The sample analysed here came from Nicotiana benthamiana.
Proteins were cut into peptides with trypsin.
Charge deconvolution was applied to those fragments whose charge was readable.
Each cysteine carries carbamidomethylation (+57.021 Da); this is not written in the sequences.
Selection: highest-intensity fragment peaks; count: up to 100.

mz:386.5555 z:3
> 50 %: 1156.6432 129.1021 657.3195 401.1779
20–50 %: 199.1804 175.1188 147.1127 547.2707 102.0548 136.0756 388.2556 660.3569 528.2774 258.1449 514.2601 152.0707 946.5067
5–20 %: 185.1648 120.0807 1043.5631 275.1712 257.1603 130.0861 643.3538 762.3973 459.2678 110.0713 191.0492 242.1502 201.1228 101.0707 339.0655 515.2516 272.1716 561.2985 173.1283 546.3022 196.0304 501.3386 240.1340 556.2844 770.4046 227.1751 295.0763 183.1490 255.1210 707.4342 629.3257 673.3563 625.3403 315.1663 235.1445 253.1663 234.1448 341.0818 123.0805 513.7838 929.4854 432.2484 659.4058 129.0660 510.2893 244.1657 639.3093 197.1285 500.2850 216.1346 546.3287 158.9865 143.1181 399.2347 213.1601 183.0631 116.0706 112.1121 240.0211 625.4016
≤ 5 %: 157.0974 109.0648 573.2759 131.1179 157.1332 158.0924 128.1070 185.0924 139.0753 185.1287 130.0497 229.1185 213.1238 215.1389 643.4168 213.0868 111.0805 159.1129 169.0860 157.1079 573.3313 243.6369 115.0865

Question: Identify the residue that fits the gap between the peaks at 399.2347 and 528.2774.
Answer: Taking the difference yields 129.0427, in agreement with glutamate (E), residue mass 129.0426.

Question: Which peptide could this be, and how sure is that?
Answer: IREEEIIQK, secure

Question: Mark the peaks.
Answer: 129.1021 y(1)-H2O | 657.3195 b(5) | 147.1127 y(1) | 102.0548 immonium E | 388.2556 y(3) | 528.2774 b(4) | 258.1449 y(2)-NH3 | 275.1712 y(2) | 257.1603 y(2)-H2O | 130.0861 y(1)-NH3 | 101.0707 immonium Q | 501.3386 y(4) | 770.4046 b(6) | 629.3257 a(5) | 253.1663 b(2)-NH3 | 513.7838 y(8)-H2O++ | 639.3093 b(5)-H2O | 500.2850 a(4) | 399.2347 b(3)

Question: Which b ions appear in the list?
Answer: b3, b4, b5 and b6.

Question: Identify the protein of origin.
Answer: Microfibrillar-associated protein 1-like (LOC104211195, A0A1U7V8D4, Nicotiana sylvestris), residues 227 to 235 (other genes whose proteins hold it: 1).